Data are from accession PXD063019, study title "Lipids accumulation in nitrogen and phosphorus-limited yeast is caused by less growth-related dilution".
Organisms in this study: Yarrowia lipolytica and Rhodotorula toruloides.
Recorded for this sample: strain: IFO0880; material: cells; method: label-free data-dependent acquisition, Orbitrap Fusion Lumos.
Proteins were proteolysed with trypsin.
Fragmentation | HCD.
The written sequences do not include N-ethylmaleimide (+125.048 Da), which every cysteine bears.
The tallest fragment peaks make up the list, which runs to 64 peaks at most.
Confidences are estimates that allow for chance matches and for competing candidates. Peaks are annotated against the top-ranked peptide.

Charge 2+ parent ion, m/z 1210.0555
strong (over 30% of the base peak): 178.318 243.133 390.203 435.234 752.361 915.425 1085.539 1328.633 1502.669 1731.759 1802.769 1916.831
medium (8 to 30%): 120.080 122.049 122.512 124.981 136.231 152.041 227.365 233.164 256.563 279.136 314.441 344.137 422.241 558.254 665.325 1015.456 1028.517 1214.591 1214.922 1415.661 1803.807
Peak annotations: 120.080 [immonium F] | 243.133 [b2] | 279.136 [y2] | 390.203 [b3] | 435.234 [y3] | 665.325 [y5] | 752.361 [y6] | 915.425 [y7] | 1015.456 [y18++] | 1028.517 [y8] | 1085.539 [y9] | 1214.591 [y10] | 1328.633 [y11] | 1415.661 [y12] | 1502.669 [y13] | 1731.759 [y15] | 1802.769 [y16] | 1916.831 [y17]
Suggested sequence: ELFINANDSSNEGIYSTERPY
Confidence in the match: very strong
Close rivals: nothing close
Chemical formula: C105H155N27O39
Theoretical neutral mass: 2418.0975 Da
Share of listed intensity explained: 73%
Backbone bonds with an ion: 16 of 20
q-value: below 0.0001
Residues the ladder does not order: E1-L2, N7-D8, T17-E18, P20-Y21